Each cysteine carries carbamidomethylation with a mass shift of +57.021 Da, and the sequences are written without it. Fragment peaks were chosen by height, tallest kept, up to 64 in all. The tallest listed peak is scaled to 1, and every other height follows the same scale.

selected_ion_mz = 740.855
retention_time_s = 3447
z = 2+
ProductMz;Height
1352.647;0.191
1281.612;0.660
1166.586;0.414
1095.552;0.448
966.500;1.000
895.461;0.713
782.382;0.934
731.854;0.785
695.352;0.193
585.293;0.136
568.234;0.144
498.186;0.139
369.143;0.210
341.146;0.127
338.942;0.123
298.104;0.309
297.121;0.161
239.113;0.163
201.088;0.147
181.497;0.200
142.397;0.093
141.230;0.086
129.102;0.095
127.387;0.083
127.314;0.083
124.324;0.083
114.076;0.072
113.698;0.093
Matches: {"QADAEALSNAFSTR": 0.99}
Mods: none
Formula: C61H97N19O24
Intensity explained: 82%
Precursor neutral mass: 1479.695 Da
Explained peaks: 201.088 (internal-AE), 297.121 (b_3-H2O), 298.104 (b_3-NH3), 369.143 (b_4-NH3), 498.186 (b_5-NH3), 568.234 (b_6-H2O), 695.352 (y_6), 731.854 (precursor-H2O++), 782.382 (y_7), 895.461 (y_8), 966.500 (y_9), 1095.552 (y_10), 1166.586 (y_11), 1281.612 (y_12), 1352.647 (y_13)

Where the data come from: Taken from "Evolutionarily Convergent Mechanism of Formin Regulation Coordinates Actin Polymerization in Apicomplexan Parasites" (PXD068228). Sample from Toxoplasma gondii ME49. Recorded for this sample: strain: ME49; extract: in-gel tryptic digest. Digestion enzyme: trypsin. Spectrometer: Orbitrap Eclipse.